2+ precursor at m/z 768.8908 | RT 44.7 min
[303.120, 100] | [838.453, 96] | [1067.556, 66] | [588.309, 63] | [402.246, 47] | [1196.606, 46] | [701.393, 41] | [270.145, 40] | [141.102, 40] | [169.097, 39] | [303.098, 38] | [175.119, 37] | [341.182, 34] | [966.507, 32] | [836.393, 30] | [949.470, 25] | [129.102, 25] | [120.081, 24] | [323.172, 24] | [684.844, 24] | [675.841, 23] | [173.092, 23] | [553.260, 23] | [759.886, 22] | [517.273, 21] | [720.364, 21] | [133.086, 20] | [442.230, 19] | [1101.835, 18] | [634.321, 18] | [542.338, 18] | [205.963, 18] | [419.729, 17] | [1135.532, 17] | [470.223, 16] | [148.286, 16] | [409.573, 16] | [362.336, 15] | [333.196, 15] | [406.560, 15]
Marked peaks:
y1 +R 175.12
y3 +QV 402.25
y4 +D 517.27
y5 +A 588.31
y6 +I 701.39
y7 +H 838.45
y7^2 419.73
y8 +Q 966.51
y9 +T 1067.56
y10 +E 1196.61
y11^2 +A 634.32
y12^2 +T 684.84
y13^2 +A 720.36
b2 +PA 169.10
b3 +T 270.15
b4 +A 341.18
b5 +E 470.22
b8 +TQH 836.39
b9 +I 949.47
b11 +AD 1135.53
y12-18^2 675.84
b4-18 323.17
b6-18 553.26
a2 141.10
a5 442.23
parent-18^2 759.89
int(AT) 173.09
Shortlist: {"PATAETQHIADQVR": "confident, 99%"}
Chemical formula: C64H105N21O23
Error: -1.4 ppm
Cleavages seen: 12 of 13
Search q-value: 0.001
Source protein: Cystatin-B (CSTB, P04080)
Measured neutral mass: 1535.767 Da
Termini: one end was not made by the enzyme
Order not shown by the fragments: Q12-V13

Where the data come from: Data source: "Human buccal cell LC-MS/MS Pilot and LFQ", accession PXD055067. Sample from Homo sapiens. Conditions of this sample: material: buccal epithelial cells; clinical group: healthy control. Digestion enzyme: trypsin. These are HCD spectra acquired on Q Exactive HF-X.